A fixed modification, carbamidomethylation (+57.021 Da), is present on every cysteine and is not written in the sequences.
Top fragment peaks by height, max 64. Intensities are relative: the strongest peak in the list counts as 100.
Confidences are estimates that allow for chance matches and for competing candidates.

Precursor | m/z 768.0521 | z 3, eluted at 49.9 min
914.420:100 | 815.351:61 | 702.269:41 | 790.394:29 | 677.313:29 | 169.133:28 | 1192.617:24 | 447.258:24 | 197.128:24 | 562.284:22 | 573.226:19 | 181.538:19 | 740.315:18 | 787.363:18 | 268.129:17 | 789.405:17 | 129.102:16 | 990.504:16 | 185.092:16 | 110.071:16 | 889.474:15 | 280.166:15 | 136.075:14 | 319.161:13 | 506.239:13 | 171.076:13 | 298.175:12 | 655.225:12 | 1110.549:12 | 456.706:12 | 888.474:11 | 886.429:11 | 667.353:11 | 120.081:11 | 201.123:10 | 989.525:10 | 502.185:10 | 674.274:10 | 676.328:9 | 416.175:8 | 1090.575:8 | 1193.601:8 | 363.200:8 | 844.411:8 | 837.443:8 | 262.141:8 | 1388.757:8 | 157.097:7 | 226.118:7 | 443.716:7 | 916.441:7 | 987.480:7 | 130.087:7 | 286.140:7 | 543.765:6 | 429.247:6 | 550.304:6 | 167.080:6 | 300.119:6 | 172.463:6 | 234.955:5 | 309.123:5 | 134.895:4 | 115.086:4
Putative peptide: GCFHAEIVPVTTTVLN(deam)DKGDK
Confidence: 80%
Next best: anything else, 20%
Neutral mass: 2301.134 Da
Annotation: {"imm. H": 110.07, "imm. F": 120.08, "y1-18": 129.10, "y1-17": 130.09, "internal-VP-28": 169.13, "internal-VP": 197.13, "internal-VT": 201.12, "y2": 262.14, "internal-PVT-18": 280.17, "internal-PVT": 298.18, "y3": 319.16, "internal-N(deam)DKG": 416.18, "y4-18": 429.25, "y4": 447.26, "b4": 502.19, "b9(2+)": 506.24, "y5": 562.28, "b5": 573.23, "a6": 674.27, "y6": 677.31, "b6": 702.27, "a7": 787.36, "y7": 790.39, "b7": 815.35, "a8": 886.43, "y8": 889.47, "b8": 914.42, "y9": 990.50, "b10": 1110.55, "y11": 1192.62}

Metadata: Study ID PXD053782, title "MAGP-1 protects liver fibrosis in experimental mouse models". The biological material was derived from Mus musculus. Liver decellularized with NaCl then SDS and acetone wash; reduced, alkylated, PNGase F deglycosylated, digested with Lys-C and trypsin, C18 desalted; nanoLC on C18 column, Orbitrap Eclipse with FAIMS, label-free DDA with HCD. The sample: material: liver extracellular matrix scaffold; genotype: wild type (Mfap2+/+ littermate); treatment: carbon tetrachloride (CCl4) injection; time: 8 weeks of CCl4; extract: decellularized insoluble matrix, in-solution digest. The sample was digested using trypsin. The peptide ions were fragmented by HCD.